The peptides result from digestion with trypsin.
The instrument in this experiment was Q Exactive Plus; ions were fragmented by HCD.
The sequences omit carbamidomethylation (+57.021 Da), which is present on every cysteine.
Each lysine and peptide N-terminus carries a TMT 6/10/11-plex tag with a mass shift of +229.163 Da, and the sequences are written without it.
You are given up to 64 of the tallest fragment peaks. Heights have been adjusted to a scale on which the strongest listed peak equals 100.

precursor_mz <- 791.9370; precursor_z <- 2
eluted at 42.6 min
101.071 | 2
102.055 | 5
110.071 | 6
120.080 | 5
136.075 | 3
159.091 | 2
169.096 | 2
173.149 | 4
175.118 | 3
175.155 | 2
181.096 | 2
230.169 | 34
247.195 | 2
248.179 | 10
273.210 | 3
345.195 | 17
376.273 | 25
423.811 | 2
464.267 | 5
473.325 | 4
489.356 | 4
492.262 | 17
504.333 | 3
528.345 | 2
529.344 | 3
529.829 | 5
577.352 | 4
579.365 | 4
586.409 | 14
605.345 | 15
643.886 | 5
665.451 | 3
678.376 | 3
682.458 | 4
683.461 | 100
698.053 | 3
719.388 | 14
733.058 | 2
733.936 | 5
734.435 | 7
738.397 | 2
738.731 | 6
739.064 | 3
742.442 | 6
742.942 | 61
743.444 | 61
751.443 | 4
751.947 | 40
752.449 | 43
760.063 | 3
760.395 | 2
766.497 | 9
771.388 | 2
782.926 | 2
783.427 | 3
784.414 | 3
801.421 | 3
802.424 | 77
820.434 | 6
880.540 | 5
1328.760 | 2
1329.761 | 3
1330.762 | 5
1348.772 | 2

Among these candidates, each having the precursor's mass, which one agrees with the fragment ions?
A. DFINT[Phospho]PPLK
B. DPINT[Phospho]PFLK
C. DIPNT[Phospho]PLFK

Selected: A, DFINT[Phospho]PPLK.

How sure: 0.99
Ion assignments:
120.080  Imm-F
230.169  tag ion
345.195  b1
376.273  y1
464.267  a2
489.356  y2
492.262  b2
577.352  a3
586.409  y3
605.345  b3
665.451  y4-H2O
683.461  y4
719.388  b4
742.942  precursor-H3PO4++
743.444  precursor-H3PO4++ iso1
766.497  y5-H3PO4
782.926  precursor-H2O++
783.427  precursor-H2O++ iso1
802.424  b5-H3PO4
880.540  y6-H3PO4